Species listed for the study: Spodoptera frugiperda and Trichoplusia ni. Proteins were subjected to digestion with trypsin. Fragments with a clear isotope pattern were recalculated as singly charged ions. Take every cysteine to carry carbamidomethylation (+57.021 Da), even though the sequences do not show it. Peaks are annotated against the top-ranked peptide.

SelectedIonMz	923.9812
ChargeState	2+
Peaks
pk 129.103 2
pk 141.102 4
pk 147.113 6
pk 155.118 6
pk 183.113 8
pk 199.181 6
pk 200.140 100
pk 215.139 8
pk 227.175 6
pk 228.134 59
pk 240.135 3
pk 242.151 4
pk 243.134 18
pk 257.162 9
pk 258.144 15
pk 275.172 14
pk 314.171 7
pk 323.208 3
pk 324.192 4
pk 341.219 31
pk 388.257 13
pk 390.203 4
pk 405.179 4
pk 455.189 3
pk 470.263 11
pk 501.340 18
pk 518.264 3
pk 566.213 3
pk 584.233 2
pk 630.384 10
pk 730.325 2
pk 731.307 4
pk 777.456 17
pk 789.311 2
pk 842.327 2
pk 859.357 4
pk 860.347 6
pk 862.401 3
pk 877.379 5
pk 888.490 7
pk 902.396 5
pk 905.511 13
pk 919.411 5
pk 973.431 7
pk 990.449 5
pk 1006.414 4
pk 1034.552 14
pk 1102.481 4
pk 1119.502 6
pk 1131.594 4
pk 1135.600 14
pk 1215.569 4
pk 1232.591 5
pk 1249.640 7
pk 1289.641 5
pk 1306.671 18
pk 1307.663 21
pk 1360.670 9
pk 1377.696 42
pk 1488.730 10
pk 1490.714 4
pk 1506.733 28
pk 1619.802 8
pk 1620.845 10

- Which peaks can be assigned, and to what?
  y1 (147.11); y2 (275.17); y3 (388.26); y4 (501.34); y5 (630.38); y6 (777.46); y7 (905.51); y8 (1034.55); y9 (1135.60); y10 (1249.64); y11 (1306.67); y12 (1377.70); y13 (1506.73); b2 (228.13); b3 (341.22); b4 (470.26); y1-H2O (129.10); y2-H2O (257.16); y2-NH3 (258.14); y7-NH3 (888.49); y11-NH3 (1289.64); y12-NH3 (1360.67); y13-H2O (1488.73); b3-H2O (323.21); b3-NH3 (324.19); a2 (200.14); internal-IL-CO (199.18); internal-LE-CO (215.14); internal-IL (227.18); internal-IQ (242.15); internal-LE (243.13); internal-LEA (314.17); internal-FEL (390.20); internal-EQF (405.18); internal-QFEL (518.26)

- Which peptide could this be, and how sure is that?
  NILEAGNTEQFELIQK
Estimated confidence: 0.99

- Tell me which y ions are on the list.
  y1, y2, y3, y4, y5, y6, y7, y8, y9, y10, y11, y12 and y13.